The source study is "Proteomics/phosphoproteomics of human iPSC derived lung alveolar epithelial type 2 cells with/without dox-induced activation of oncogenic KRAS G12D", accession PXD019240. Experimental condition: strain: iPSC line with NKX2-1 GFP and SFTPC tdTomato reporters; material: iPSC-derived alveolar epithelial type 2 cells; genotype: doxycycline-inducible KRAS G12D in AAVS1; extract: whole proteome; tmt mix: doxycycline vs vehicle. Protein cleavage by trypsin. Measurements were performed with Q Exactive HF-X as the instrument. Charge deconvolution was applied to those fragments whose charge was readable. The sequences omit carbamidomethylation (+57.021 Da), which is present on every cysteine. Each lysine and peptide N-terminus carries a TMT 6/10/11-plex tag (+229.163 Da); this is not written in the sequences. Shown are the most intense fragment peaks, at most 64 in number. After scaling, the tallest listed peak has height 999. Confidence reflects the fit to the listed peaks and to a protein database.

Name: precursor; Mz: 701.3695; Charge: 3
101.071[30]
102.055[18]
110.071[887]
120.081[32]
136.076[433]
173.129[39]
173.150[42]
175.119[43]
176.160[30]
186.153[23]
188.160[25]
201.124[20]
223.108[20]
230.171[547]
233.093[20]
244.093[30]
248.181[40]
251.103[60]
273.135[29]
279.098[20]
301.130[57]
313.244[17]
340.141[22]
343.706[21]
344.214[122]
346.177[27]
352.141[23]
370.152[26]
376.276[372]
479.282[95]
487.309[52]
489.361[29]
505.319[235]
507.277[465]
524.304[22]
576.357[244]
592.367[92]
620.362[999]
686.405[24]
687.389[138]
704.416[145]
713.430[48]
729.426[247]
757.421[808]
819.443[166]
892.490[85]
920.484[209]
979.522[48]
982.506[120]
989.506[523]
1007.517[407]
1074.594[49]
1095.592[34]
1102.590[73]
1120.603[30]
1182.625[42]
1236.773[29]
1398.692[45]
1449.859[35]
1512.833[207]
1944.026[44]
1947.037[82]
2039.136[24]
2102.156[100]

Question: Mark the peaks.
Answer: {"101.07": "Imm-Q", "102.06": "Imm-E", "110.07": "Imm-H", "136.08": "Imm-Y", "173.13": "int. SL-CO", "201.12": "int. SL", "223.11": "int. YS-CO", "230.17": "cleaved tag", "233.09": "int. YS-H2O", "244.09": "int. DQ", "251.10": "int. YS", "273.14": "int. HY-CO", "279.10": "int. YD", "301.13": "int. HY", "343.71": "y(4)-H2O++", "344.21": "b(1)", "376.28": "y(1)", "479.28": "a(2)", "487.31": "y(2)-H2O", "505.32": "y(2)", "507.28": "b(2)", "576.36": "y(3)", "592.37": "a(3)", "620.36": "b(3)", "686.41": "y(4)-H2O", "687.39": "y(4)-NH3", "704.42": "y(4)", "729.43": "a(4)", "757.42": "b(4)", "819.44": "y(5)", "892.49": "a(5)", "920.48": "b(5)", "979.52": "a(6)", "982.51": "y(6)", "989.51": "b(6)-H2O", "1007.52": "b(6)", "1095.59": "y(7)", "1102.59": "b(7)-H2O", "1120.60": "b(7)", "1182.63": "y(8)", "1398.69": "b(9)"}

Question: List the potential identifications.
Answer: NYLHYSLYDQAEK (high)

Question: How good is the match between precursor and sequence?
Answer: The m/z calculates to 701.3701, so the error is -0.9 ppm.

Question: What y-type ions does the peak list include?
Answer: y1, y2, y3, y4, y5, y6, y7 and y8.